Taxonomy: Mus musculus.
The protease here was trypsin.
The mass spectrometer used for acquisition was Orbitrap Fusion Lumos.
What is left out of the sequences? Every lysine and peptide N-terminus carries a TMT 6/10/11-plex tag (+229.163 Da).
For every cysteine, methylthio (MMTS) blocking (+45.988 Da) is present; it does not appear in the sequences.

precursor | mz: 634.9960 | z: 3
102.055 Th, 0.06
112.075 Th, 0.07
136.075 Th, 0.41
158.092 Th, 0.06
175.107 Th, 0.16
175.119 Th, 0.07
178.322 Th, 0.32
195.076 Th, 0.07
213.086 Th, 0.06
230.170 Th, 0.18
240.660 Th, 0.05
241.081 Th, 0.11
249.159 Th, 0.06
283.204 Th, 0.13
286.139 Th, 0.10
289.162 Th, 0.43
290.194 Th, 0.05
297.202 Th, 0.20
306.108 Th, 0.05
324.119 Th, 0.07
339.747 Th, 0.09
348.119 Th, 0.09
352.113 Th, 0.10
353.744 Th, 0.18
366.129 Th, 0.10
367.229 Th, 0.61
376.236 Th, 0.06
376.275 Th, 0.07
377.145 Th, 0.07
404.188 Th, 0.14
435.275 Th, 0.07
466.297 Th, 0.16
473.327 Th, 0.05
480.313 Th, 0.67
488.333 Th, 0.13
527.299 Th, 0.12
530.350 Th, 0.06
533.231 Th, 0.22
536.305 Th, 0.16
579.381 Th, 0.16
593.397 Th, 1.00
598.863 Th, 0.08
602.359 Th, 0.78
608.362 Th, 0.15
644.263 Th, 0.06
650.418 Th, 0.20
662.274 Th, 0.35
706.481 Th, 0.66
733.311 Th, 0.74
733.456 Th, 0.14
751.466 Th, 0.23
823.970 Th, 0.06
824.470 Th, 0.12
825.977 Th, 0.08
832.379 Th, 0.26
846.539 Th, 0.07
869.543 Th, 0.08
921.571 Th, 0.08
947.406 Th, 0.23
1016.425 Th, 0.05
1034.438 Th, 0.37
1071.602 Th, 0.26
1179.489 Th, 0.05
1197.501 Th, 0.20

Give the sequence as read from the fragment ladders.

Precursor: m/z 634.9960; charge: 3+; neutral mass: 1901.966 Da.

Series: y; read from: C-terminus; start: water plus a proton (19.018):
y1 175.119: +156.101 = R
y ion 289.162: +114.043 = a gap consistent with N, or G + G
y ion 404.188: +115.026 = D
y ion 533.231: +129.043 = E
y ion 662.274: +129.043 = a gap consistent with E
y ion 733.311: +71.037 = A
y ion 832.379: +99.068 = V
y ion 947.406: +115.027 = D
y ion 1034.438: +87.032 = S
y ion 1197.501: +163.063 = Y
Taking the last y ion from MH+ leaves 705.47 = a stretch of undetermined residues

With a proton (1.007) as the starting point, the b ladder from the N-terminus reads:
b1 367.229: +366.222 = H with the terminal +229.16
b2 480.313: +113.084 = L/I
b3 593.397: +113.084 = L/I
b4 706.481: +113.084 = L/I
b5 869.543: +163.062 = Y
b7 1071.602: +202.059 = a gap, perhaps A + M, or D + S

Sequence with mass gaps: HLLLYSDVA<gap 129.043>ED<gap 114.043>R. Leu and Ile weigh the same, so both are written L.

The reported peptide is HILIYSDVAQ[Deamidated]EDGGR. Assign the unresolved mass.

The gap of 129.043 is Q[Deamidated], calculated 129.043.
The gap of 114.043 is GG, calculated 114.043.
The whole peptide comes to 1901.969 Da, against 1901.966 measured.

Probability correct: 99%
Ions assigned: {"b3+": 593.40, "y7+": 733.31, "b2+": 480.31, "b4+": 706.48, "b1+": 367.23, "y3+": 289.16, "immonium Y": 136.08, "y10+": 1034.44, "y6+": 662.27, "b7+": 1071.60, "y8+": 832.38, "y9+": 947.41, "y5+": 533.23, "y11+": 1197.50, "b3++": 297.20, "b4++": 353.74, "tag ion": 230.17, "b7++": 536.31, "y4+": 404.19, "b7-H2O++": 527.30, "DVA internal": 286.14, "YSD internal": 366.13, "YSD-H2O internal": 348.12, "b5+": 869.54, "y1+": 175.12, "b5++": 435.28, "y6-H2O+": 644.26, "y1-NH3+": 158.09, "immonium E": 102.06, "b2++": 240.66, "y11-H2O+": 1179.49, "y10-H2O+": 1016.43}